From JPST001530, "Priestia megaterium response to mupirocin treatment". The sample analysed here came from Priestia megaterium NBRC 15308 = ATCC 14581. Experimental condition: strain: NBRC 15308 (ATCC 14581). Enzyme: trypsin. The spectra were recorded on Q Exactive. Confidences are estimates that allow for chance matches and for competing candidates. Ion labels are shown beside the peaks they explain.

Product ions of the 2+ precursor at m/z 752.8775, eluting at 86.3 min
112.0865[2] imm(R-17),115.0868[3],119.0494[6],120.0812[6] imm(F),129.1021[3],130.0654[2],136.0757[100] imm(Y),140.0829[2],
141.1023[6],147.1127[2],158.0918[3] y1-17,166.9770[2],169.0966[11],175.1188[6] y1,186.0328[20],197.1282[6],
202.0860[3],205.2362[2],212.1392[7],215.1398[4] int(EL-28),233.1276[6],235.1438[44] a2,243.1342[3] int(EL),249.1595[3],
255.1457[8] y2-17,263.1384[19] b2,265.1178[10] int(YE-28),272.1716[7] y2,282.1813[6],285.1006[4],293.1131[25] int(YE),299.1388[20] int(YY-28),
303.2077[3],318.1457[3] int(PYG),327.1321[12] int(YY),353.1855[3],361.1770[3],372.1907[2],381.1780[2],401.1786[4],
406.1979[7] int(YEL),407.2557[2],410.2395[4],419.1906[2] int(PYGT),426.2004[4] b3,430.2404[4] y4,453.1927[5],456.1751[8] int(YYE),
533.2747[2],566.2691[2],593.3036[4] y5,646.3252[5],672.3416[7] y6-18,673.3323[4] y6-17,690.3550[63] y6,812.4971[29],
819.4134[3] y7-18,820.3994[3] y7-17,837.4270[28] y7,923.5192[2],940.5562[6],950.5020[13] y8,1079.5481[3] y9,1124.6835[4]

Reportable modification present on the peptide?
No, none.

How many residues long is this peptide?
A total of 12 residues.

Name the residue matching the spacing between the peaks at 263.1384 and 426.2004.
The gap amounts to 163.0620; the matching residue is tyrosine (Y) at residue mass 163.0633.

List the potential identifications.
- VYYELFPYGTPR | 99%

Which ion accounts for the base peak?
The identity of the m/z 136.0757 peak is imm(Y): the immonium ion of tyrosine.

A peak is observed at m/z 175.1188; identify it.
The identity of the m/z 175.1188 peak is y1: the last residue (R), charge 1+.

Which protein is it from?
HAD hydrolase, IIB family protein (BG04_5384, A0A0B6AXQ5), residues 102 to 113.